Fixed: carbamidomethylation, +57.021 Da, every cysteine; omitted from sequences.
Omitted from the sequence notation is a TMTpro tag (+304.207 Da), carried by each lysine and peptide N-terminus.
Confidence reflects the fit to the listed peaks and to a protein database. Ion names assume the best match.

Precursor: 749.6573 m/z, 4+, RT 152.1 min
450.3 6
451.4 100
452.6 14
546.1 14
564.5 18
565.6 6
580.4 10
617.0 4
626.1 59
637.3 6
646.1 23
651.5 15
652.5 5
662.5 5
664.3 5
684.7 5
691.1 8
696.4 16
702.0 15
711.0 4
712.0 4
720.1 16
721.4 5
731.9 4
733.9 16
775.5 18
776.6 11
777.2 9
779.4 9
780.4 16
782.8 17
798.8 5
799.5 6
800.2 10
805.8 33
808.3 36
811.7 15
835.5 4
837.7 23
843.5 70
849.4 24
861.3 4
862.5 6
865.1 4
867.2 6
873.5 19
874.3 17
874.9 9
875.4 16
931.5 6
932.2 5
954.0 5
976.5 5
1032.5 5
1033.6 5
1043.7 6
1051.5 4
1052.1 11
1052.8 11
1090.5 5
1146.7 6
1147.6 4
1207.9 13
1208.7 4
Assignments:
  451.4 y1
  564.5 y2
  651.5 y3
  780.4 y4
  779.4 y12++
  808.3 y13++
  873.5 y14++
  662.5 b3
  775.5 b4
  862.5 b5
  976.5 b6
  1090.5 b7
  626.1 b8++
  874.9 b14++
  931.5 b15++
  1052.1 b17++
  1207.9 b20-H2O++
  565.6 y2 13C
  652.5 y3 13C
  776.6 b4 13C
Candidates:
  ELDLSNNCMGGPGVLQLLESLK (confidence 99%)
PTMs: only the fixed ones
Precursor error: -0.5 ppm
Explained intensity: 43%
Bonds covered: 15 of 21
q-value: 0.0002
From protein: Ribonuclease inhibitor (Rnh1, Q91VI7)
Residues: 397-418
Organism: Mus musculus
Precursor neutral mass: 2994.600 Da

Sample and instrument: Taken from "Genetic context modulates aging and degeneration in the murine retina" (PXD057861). Biological source: Mus musculus. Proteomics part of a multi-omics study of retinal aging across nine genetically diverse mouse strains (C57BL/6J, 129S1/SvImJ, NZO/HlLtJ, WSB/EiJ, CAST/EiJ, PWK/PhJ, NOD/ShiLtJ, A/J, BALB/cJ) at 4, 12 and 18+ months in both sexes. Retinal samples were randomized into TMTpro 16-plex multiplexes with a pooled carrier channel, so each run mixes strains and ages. Recorded for this sample: material: retina; mixed conditions: nine mouse strains at 4, 12 and 18 months, both sexes, plus pooled carrier channel. The protein sample was treated with trypsin for digestion. Instrument used: Orbitrap Eclipse. Fragmentation used: CID. MS2 resolution: low (0.5 m/z tolerance).